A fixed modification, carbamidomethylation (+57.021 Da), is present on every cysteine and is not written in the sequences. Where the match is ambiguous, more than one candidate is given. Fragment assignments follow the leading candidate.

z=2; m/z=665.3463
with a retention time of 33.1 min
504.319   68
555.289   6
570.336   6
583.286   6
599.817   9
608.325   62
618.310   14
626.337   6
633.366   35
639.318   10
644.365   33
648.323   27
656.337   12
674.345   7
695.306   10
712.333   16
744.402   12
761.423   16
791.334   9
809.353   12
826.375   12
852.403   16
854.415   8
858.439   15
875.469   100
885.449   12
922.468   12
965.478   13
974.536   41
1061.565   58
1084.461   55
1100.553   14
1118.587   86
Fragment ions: -
Interpretation: none found
Neutral mass: 1328.678 Da

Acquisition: Taxon: Arabidopsis thaliana. The sample: strain: Col-0; time: 2.5 weeks growth; medium: soil, 16 hour photoperiod. Digested with trypsin. Tandem mass spectra were obtained on Q Exactive.